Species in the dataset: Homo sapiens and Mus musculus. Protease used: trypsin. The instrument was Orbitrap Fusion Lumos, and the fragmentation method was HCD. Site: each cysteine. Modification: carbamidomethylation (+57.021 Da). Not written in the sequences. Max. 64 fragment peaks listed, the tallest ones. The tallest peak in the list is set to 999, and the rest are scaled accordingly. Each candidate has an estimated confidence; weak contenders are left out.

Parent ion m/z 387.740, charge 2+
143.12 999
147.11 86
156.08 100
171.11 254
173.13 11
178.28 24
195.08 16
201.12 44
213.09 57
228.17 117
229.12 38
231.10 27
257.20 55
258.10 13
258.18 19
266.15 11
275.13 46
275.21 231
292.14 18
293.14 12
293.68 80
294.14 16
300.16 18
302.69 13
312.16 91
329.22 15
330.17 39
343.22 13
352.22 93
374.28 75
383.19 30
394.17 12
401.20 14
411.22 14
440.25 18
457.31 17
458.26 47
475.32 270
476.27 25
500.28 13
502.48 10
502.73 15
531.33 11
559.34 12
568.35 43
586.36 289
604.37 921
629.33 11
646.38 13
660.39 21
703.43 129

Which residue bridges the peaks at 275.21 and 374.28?
Subtraction gives 99.07, which matches the residue mass of valine (V) (99.07).

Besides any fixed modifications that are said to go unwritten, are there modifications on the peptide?
No reportable modification.

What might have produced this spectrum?
  AVETVKK (99%)

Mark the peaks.
143.12 → a2
147.11 → y1
171.11 → b2
173.13 → internal TV-28
201.12 → internal TV
213.09 → internal ET-18
228.17 → internal VK
229.12 → internal VE
231.10 → internal ET
257.20 → y2-18
258.18 → y2-17
275.21 → y2
293.68 → y5-18(2+)
300.16 → b3
302.69 → y5(2+)
312.16 → internal VET-18
329.22 → internal TVK
330.17 → internal VET
343.22 → y6-18(2+)
352.22 → y6(2+)
374.28 → y3
383.19 → b4-18
401.20 → b4
457.31 → y4-18
458.26 → internal ETVK
475.32 → y4
586.36 → y5-18
604.37 → y5
703.43 → y6